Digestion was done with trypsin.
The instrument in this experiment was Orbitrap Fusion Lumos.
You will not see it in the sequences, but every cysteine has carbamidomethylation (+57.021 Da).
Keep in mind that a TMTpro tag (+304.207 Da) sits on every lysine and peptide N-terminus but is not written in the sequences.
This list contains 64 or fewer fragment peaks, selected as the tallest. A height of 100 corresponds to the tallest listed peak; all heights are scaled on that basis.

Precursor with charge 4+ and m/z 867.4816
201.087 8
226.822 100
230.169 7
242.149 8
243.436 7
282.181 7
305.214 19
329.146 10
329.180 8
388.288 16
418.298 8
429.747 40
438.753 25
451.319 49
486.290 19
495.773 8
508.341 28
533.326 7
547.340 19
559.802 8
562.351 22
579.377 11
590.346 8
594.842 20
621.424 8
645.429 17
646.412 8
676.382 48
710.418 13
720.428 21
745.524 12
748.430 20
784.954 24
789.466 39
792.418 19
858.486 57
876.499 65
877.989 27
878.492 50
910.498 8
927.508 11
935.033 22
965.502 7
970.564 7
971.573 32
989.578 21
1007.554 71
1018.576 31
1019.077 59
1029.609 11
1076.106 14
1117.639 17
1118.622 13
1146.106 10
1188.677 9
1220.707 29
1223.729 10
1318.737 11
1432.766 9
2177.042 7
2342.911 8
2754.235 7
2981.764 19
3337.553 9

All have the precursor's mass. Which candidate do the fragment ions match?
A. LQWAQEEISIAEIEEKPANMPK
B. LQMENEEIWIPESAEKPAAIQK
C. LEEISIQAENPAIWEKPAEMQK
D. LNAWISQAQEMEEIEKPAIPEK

LEEISIQAENPAIWEKPAEMQK, labeled C.

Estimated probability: 0.99
Peak identities: 451.319 (y1); 579.377 (y2); 710.418 (y3); 910.498 (y5); 1007.554 (y6); 720.428 (y7++); 784.954 (y8++); 877.989 (y9++); 1018.576 (y12++); 418.298 (b1); 547.340 (b2); 676.382 (b3); 789.466 (b4); 876.499 (b5); 989.578 (b6); 1117.639 (b7); 1188.677 (b8); 562.351 (y2-NH3); 858.486 (b5-H2O); 971.573 (b6-H2O); 201.087 (AE internal); 242.149 (IQ internal); 282.181 (PAI internal); 329.146 (QAE internal); 329.180 (SIQ internal); 748.430 (WEK internal); 1029.609 (PAIWEK internal); 305.214 (whole tag); 878.492 (y9++ 13C); 1019.077 (y12++ 13C)